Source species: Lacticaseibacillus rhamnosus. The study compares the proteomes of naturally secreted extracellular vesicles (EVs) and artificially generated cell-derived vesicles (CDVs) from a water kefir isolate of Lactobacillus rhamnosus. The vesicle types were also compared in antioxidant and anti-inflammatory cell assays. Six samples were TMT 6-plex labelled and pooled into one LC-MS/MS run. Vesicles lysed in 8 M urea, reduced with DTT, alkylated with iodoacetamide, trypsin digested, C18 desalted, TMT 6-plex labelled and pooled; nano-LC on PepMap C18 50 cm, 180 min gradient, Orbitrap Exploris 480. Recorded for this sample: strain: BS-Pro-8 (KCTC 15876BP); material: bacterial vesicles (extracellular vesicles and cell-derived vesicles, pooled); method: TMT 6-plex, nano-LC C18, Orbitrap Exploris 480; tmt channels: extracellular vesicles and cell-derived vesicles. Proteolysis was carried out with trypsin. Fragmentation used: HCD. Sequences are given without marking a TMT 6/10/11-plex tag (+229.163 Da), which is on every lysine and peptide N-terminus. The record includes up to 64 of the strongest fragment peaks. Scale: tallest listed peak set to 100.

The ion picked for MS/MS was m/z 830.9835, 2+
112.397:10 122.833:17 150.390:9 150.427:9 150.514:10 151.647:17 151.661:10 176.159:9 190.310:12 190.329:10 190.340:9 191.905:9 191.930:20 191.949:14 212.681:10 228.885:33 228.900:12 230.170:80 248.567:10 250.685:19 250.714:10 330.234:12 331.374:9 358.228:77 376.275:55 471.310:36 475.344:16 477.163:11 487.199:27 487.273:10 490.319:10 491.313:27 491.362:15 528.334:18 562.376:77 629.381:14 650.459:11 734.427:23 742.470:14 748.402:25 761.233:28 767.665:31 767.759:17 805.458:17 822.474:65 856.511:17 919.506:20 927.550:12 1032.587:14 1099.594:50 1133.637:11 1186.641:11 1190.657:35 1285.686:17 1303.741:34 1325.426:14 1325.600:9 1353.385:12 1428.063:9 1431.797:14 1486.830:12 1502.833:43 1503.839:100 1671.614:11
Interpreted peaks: 376.275 [y(1) +K]; 475.344 [y(2) +V]; 562.376 [y(3) +S]; 734.427 [y(5) +GD]; 805.458 [y(6) +A]; 919.506 [y(7) +N]; 1032.587 [y(8) +L]; 1133.637 [y(9) +T]; 1190.657 [y(10) +G]; 1303.741 [y(11) +L]; 358.228 [b(1) +Q]; 471.310 [b(2) +L]; 528.334 [b(3) +G]; 629.381 [b(4) +T]; 742.470 [b(5) +L]; 856.511 [b(6) +N]; 927.550 [b(7) +A]; 1099.594 [b(9) +GD]; 1285.686 [b(11) +SV]; 330.234 [a(1)]; 822.474 [prec-NH3++]; 230.170 [tag ion]
Best hit: QLGTLNAGDSVK [0.99]
Formula: C66[13C]8H127N17[15N]2O23; Share of listed intensity explained: 50%; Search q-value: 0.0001